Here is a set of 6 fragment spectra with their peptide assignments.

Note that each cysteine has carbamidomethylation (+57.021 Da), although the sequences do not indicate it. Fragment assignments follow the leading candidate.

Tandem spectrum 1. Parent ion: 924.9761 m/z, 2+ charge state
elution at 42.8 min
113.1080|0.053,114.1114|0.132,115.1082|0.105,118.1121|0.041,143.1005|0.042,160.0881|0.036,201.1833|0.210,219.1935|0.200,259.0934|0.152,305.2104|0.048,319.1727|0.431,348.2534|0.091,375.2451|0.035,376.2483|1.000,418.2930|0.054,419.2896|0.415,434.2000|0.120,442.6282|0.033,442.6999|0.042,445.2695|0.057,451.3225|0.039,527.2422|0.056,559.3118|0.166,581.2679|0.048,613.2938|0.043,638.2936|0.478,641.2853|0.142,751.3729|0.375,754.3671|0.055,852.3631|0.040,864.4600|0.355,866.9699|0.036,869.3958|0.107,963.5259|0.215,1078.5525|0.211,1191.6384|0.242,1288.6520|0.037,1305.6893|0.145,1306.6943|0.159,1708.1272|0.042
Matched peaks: 319.1727 is y3, 434.2000 is y4, 581.2679 is y5, 638.2936 is y6, 751.3729 is y7, 864.4600 is y8, 963.5259 is y9, 1078.5525 is y10, 1191.6384 is y11, 1305.6893 is y12, 1288.6520 is y12-17, 1306.6943 is y12 13C
Best candidate: [+42.0106]-AAKACNLDVILGFDGSR [fairly high]
Modified residues: acetylation on the N-terminus
Mass error: +9.5 ppm

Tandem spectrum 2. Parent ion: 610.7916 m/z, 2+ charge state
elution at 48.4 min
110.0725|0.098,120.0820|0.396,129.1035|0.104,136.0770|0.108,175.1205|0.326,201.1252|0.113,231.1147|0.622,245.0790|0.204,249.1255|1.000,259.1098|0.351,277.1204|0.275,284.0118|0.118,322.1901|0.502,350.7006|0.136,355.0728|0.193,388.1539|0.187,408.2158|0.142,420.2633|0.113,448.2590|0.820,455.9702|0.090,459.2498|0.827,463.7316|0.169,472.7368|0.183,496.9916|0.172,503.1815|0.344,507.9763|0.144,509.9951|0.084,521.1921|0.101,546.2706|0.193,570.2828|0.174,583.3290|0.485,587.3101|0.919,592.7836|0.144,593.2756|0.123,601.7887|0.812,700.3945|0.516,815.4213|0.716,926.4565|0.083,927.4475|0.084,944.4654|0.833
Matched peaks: 175.1205 is y1, 322.1901 is y2, 459.2498 is y3, 587.3101 is y4, 700.3945 is y5, 350.7006 is y5(2+), 815.4213 is y6, 408.2158 is y6(2+), 944.4654 is y7, 472.7368 is y7(2+), 546.2706 is y8(2+), 277.1204 is b2, 521.1921 is b4, 570.2828 is y4-17, 926.4565 is y7-18, 927.4475 is y7-17, 463.7316 is y7-18(2+), 259.1098 is b2-18, 388.1539 is b3-18, 503.1815 is b4-18, 249.1255 is a2, 601.7887 is precursor-18(2+), 245.0790 is internal-ED, 110.0725 is imm H, 120.0820 is imm F
Best candidate: EFEDIQHFR [high]
Modified residues: none
Mass error: +5.3 ppm

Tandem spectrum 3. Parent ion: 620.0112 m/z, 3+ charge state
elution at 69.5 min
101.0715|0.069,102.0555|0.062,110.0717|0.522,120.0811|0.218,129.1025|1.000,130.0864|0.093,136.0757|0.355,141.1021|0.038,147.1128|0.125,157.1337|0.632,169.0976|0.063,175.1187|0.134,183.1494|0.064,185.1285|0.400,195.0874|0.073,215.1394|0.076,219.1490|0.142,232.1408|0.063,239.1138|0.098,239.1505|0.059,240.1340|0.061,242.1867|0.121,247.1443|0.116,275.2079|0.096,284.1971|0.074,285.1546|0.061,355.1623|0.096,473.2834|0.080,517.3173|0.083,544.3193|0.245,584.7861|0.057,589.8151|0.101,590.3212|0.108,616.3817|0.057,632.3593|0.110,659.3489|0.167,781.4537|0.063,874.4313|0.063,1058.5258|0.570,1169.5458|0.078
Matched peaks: 175.1187 is y1, 232.1408 is y2, 473.2834 is y4, 544.3193 is y5, 659.3489 is y6, 874.4313 is y8, 1058.5258 is y10, 185.1285 is b2, 284.1971 is b3, 1169.5458 is y11-17, 584.7861 is y11-18(2+), 157.1337 is a2, 219.1490 is internal-VF-28, 242.1867 is internal-IK, 247.1443 is internal-VF, 517.3173 is internal-FIKQ, 101.0715 is imm Q, 120.0811 is imm F
Best candidate: AIVFIKQPSSQDALQGR [high]
Modified residues: none
Mass error: +0.5 ppm

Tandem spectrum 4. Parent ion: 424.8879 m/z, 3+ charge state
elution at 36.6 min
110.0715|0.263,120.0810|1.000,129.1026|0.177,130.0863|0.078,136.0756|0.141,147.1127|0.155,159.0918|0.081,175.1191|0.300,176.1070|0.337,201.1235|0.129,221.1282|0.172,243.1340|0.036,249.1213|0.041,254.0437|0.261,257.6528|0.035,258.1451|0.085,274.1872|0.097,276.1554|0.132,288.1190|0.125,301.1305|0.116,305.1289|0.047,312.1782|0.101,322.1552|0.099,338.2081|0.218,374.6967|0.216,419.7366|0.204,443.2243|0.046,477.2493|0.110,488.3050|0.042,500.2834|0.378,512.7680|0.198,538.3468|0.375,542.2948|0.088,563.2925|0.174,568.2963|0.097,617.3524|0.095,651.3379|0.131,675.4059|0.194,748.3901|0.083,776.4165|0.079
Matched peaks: 175.1191 is y1, 312.1782 is y2, 538.3468 is y4, 675.4059 is y5, 338.2081 is y5(2+), 419.7366 is y6(2+), 477.2493 is y7(2+), 512.7680 is y8(2+), 563.2925 is y9(2+), 249.1213 is b2, 221.1282 is a2, 288.1190 is internal-TAD, 301.1305 is internal-YH, 110.0715 is imm H, 120.0810 is imm F, 136.0756 is imm Y
Best candidate: FTADYHLLHR [high]
Modified residues: none
Mass error: +0.6 ppm

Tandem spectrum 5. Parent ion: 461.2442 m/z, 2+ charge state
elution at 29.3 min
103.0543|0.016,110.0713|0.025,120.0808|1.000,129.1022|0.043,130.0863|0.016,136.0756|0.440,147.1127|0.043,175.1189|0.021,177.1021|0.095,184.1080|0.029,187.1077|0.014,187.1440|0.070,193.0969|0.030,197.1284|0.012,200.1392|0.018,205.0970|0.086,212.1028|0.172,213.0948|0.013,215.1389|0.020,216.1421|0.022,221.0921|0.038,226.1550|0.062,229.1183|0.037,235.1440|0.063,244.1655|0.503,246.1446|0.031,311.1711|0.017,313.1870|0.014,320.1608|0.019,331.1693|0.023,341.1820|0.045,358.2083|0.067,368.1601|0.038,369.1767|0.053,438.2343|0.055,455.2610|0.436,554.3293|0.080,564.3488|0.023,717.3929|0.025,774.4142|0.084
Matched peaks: 147.1127 is y1, 244.1655 is y2, 358.2083 is y3, 455.2610 is y4, 554.3293 is y5, 717.3929 is y6, 774.4142 is y7, 205.0970 is b2, 368.1601 is b3, 129.1022 is y1-18, 130.0863 is y1-17, 226.1550 is y2-18, 341.1820 is y3-17, 438.2343 is y4-17, 177.1021 is a2, 184.1080 is internal-PN-28, 193.0969 is internal-GY-28, 197.1284 is internal-VP, 212.1028 is internal-PN, 221.0921 is internal-GY, 311.1711 is internal-VPN, 320.1608 is internal-GYV, 120.0808 is imm F, 136.0756 is imm Y
Best candidate: FGYVPNPK [high]
Modified residues: none
Mass error: -1.9 ppm

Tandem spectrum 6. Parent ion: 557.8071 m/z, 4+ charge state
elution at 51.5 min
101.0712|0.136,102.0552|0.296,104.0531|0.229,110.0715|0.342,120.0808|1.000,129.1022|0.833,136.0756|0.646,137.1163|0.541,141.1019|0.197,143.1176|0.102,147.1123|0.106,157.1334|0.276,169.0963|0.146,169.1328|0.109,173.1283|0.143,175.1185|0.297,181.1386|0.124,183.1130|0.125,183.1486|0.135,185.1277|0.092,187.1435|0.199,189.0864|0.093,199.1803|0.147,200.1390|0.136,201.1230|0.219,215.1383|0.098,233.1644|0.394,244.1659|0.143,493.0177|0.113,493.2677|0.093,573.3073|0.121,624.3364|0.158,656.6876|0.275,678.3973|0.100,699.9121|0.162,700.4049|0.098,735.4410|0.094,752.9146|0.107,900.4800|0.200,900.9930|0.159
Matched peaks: 175.1185 is y1, 752.9146 is y12(2+), 900.4800 is y15(2+), 624.3364 is y16(3+), 656.6876 is y17(3+), 700.4049 is y11-18(2+), 233.1644 is a2, 102.0552 is imm E, 104.0531 is imm M, 110.0715 is imm H, 120.0808 is imm F
Best candidate: FIPATGHSLRPLDIEFMKR [fairly high]
Modified residues: none
Mass error: +2.6 ppm

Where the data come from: The sample derives from Homo sapiens. Note that fragmentation was by HCD.